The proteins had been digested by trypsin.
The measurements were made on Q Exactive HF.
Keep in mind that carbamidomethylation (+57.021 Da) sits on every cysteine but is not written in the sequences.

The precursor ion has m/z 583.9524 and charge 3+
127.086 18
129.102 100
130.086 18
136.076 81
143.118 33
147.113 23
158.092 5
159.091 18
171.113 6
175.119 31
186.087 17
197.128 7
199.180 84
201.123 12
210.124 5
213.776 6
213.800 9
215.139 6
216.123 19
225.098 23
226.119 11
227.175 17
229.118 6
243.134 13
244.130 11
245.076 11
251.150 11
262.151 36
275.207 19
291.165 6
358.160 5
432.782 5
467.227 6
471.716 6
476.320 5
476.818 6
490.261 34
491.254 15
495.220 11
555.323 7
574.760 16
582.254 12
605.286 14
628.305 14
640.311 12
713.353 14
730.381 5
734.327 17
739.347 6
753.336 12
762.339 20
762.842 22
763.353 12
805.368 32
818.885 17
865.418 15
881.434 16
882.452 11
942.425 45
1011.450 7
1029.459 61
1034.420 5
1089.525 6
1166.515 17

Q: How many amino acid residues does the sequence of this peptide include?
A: 15 residues.

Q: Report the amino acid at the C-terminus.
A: R, arginine.

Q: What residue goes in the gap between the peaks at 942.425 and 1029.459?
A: Between the peaks lies a gap of 87.034, matching serine (S), for which the residue mass is 87.032.

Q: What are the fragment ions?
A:
175.12,y1+ +R
262.15,y2+ +S
490.26,y4+ +VE
605.29,y5+ +D
734.33,y6+ +E
805.37,y7+ +A
942.43,y8+ +H
471.72,y8++
1029.46,y9+ +S
1166.52,y10+ +H
640.31,y11++ +L
762.34,y13++ +DE
818.89,y14++ +L
227.18,b2+ +LL
158.09,y1-NH3+
1011.45,y9-H2O+
574.76,y10-H2O++
753.34,y13-H2O++
199.18,a2+
201.12,internal LD-CO
215.14,internal EL-CO
225.10,internal HS
229.12,internal LD
243.13,internal EL
245.08,internal DE
251.15,internal LH
358.16,internal LDE
467.23,internal ELHS
495.22,internal DELH
762.84,y13++ isotope

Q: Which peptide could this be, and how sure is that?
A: LLDELHSHAEDVESR (0.99)

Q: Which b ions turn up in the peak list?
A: b2.

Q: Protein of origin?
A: Uncharacterized protein (DPMN_126289, A0A9D4GWT8), residues 275 to 289 (other genes whose proteins hold it: 1).

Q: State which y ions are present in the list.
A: y1, y2, y4, y5, y6, y7, y8, y9, y10, y11, y13 and y14.

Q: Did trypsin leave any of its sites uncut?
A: Zero missed sites.